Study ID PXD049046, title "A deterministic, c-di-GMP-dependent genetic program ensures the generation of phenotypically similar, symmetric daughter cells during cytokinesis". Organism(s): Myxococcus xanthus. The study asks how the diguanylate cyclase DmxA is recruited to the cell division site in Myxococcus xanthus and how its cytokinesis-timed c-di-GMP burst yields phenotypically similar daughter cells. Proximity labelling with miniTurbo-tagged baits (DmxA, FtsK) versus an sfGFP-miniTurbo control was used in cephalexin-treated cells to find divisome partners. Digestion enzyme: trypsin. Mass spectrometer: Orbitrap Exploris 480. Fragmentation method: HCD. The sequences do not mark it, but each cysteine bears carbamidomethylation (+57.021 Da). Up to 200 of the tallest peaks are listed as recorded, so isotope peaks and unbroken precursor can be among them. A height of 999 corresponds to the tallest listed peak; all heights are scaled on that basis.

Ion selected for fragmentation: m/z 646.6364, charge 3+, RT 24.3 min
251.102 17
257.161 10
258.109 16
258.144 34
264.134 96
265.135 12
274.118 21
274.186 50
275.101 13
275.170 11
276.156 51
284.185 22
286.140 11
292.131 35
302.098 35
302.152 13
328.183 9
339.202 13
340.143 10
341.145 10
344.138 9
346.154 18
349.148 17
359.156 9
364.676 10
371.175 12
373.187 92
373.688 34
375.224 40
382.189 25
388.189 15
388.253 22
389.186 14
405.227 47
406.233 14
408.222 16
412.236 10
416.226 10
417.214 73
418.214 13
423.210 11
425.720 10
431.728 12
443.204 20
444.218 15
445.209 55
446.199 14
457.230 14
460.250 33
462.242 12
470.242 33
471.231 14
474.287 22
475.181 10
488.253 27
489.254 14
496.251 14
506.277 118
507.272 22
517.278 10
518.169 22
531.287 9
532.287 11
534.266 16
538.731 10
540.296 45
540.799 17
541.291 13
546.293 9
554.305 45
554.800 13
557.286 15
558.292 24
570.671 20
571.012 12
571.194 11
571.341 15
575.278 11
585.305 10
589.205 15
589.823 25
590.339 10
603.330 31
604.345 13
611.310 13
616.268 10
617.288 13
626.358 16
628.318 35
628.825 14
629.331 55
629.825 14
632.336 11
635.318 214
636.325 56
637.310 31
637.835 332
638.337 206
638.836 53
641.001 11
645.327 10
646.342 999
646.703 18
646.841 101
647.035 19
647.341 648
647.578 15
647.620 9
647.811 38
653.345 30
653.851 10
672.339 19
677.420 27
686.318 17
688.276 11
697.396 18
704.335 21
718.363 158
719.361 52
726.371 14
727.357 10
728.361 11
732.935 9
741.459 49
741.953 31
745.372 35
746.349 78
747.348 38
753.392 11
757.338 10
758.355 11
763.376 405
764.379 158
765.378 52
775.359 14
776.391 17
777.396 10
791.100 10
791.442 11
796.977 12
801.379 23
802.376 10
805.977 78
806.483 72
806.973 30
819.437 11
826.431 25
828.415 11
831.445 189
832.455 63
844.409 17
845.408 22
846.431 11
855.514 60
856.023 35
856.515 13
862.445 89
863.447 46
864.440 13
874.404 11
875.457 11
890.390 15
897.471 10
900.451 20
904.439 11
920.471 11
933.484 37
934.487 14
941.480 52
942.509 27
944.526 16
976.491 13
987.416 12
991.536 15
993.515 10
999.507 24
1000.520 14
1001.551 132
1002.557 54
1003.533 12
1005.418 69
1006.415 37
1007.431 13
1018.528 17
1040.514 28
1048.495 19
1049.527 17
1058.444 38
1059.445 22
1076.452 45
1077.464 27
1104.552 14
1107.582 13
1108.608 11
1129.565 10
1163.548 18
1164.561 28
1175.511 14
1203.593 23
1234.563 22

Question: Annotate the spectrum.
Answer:
274.19,y2 +VR
405.23,y3 +M
506.28,y4 +T
635.32,y5 +E
763.38,y6 +Q
382.19,y6++
862.45,y7 +V
431.73,y7++
933.48,y8 +A
1048.50,y9 +D
1163.55,y10 +D
1234.56,y11 +A
302.15,b3 +MLG
389.19,b4 +S
488.25,b5 +V
575.28,b6 +S
704.34,b7 +E
775.36,b8 +A
890.39,b9 +D
1005.42,b10 +D
1076.45,b11 +A
1175.51,b12 +V
257.16,y2-NH3
745.37,y6-H2O
746.35,y6-NH3
373.19,y6-H2O++
845.41,y7-NH3
423.21,y7-NH3++
371.18,b4-H2O
470.24,b5-H2O
686.32,b7-H2O
987.42,b10-H2O
1058.44,b11-H2O
258.14,int. LGS
286.14,int. DAV
302.10,int. ADD
341.15,int. QET-H2O
359.16,int. QET
373.69,y6-H2O++ M+1
406.23,y3 M+1
489.25,b5 M+1
636.33,y5 M+1
747.35,y6-NH3 M+1
764.38,y6 M+1
765.38,y6 M+2
863.45,y7 M+1
934.49,y8 M+1
1006.42,b10 M+1
1059.45,b11-H2O M+1
1077.46,b11 M+1

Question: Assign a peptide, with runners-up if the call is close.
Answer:
  MLGSVSEADDAVQETMVR [99%]

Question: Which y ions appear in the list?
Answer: y2, y3, y4, y5, y6, y7, y8, y9, y10 and y11.